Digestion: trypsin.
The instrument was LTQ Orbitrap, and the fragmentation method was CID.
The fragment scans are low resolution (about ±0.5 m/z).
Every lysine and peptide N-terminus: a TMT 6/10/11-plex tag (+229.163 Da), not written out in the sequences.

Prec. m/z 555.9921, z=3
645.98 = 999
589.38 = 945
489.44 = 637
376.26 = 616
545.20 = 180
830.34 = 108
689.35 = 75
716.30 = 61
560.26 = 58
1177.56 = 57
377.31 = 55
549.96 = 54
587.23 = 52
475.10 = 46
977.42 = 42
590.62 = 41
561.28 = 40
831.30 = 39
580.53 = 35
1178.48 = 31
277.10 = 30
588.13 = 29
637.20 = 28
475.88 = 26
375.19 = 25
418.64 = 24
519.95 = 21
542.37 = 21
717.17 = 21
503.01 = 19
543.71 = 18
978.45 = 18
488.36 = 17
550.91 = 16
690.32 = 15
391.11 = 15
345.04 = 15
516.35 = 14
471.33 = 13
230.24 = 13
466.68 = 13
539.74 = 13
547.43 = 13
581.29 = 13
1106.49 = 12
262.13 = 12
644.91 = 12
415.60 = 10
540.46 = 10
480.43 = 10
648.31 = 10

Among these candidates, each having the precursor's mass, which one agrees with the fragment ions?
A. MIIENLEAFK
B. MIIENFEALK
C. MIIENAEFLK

B, MIIENFEALK. Matched b and y ion counts: 8 for A, 14 for B and 9 for C.

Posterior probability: 99%
Identified fragments: 376.26 = y(1), 560.26 = y(3), 689.35 = y(4), 418.64 = y(5)^2+, 587.23 = b(3), 716.30 = b(4), 830.34 = b(5), 977.42 = b(6), 1106.49 = b(7), 1177.56 = b(8), 589.38 = b(8)^2+, 645.98 = b(9)^2+, 542.37 = y(3)-H2O, 489.44 = b(6)^2+ or y(2), 545.20 = b(7)-H2O^2+ or b(7)-NH3^2+, 549.96 = prec-H2O^3+, 377.31 = y(1) iso1, 690.32 = y(4) iso1, 717.17 = b(4) iso1, 831.30 = b(5) iso1, 978.45 = b(6) iso1, 1178.48 = b(8) iso1